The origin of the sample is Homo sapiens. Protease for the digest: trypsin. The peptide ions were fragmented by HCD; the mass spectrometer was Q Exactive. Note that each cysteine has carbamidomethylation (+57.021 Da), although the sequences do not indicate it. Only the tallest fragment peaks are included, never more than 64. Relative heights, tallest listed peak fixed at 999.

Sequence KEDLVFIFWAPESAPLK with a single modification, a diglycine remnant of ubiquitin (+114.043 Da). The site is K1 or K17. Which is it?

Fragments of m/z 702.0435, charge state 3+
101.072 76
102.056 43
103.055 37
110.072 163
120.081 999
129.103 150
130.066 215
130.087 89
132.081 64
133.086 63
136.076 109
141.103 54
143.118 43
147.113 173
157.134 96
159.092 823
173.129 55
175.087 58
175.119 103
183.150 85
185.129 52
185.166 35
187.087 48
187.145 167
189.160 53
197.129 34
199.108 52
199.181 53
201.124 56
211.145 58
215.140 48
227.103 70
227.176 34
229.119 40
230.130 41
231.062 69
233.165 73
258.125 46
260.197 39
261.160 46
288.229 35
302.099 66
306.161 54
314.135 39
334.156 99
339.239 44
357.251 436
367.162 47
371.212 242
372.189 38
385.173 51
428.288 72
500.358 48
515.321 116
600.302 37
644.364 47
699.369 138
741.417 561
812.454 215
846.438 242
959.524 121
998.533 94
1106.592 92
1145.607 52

y3+ at 357.251, y7++ at 371.212 and y7+ at 741.417 can be matched with the modification on K1, but not with it on K17. K(+114.04)EDLVFIFWAPESAPLK, with K1 as the site.

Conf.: 99%
Fragment annotation: immonium E at 102.056, immonium F at 120.081, y1-H2O+ at 129.103, y1-NH3+ at 130.087, y1+ at 147.113, immonium W at 159.092, internal PL-CO at 183.150, internal PE-CO at 199.108, internal DL-CO at 201.124, internal PL at 211.145, internal PE at 227.103, internal DL at 229.119, internal WA-CO at 230.130, internal FI-CO at 233.165, internal WA at 258.125, y2+ at 260.197, internal FI at 261.160, internal FW-CO at 306.161, internal PES at 314.135, internal FW at 334.156, y3-H2O+ at 339.239, y3+ at 357.251, y7++ at 371.212, b2+ at 372.189, internal APES at 385.173, y4+ at 428.288, y5+ at 515.321, b4+ at 600.302, y6+ at 644.364, b5+ at 699.369, y7+ at 741.417, y8+ at 812.454, b6+ at 846.438, b7+ at 959.524, y9+ at 998.533, b8+ at 1106.592, y10+ at 1145.607